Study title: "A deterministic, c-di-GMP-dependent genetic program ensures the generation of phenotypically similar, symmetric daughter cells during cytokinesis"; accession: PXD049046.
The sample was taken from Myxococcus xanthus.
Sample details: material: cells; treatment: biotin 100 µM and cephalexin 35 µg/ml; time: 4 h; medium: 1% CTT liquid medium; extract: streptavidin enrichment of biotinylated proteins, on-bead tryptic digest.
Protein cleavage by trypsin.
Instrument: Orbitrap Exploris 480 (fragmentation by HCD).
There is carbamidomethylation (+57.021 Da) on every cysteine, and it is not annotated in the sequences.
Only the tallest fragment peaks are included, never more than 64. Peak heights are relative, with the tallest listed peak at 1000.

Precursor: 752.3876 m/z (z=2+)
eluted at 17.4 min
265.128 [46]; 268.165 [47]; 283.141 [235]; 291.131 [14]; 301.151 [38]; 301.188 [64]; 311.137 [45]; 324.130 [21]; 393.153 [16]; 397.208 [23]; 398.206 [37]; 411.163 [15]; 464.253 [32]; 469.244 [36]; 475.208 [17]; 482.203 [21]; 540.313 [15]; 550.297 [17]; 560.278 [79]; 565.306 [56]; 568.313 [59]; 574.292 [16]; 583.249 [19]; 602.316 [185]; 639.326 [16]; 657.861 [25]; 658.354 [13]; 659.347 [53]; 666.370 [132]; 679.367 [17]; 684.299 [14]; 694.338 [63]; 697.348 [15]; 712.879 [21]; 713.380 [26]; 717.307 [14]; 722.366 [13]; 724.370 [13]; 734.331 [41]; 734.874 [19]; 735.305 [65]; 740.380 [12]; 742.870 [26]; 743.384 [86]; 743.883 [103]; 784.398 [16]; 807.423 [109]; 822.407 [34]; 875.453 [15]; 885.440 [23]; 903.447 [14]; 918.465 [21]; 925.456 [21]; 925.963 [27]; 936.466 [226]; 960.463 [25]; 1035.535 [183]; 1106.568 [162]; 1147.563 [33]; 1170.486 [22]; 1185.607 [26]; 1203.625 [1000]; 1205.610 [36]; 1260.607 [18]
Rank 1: GDKPAVELETYGPK - 0.99
Monoisotopic mass: 1502.7617 Da | Precursor mass error: -0.7 ppm | Backbone bonds with an ion: 11 of 13 | Source protein: Peptidyl-prolyl cis-trans isomerase (MXAN_7110, Q1CWK0) | Residues: 81-94 | Precursor neutral mass: 1502.761 Da
Ion assignments:
301.19  y(3) +GPK
464.25  y(4) +Y
565.31  y(5) +T
694.34  y(6) +E
807.42  y(7) +L
936.47  y(8) +E
1035.54  y(9) +V
1106.57  y(10) +A
1203.63  y(11) +P
602.32  y(11) 2+
666.37  y(12) 2+ +K
301.15  b(3) +GDK
398.21  b(4) +P
469.24  b(5) +A
568.31  b(6) +V
697.35  b(7) +E
1260.61  b(12)
918.47  y(8)-H2O
1185.61  y(11)-H2O
657.86  y(12)-NH3 2+
283.14  b(3)-H2O
550.30  b(6)-H2O
397.21  b(8)-NH3 2+
540.31  a(6)
743.38  p-H2O 2+
743.88  p-NH3 2+
268.17  internal-PAV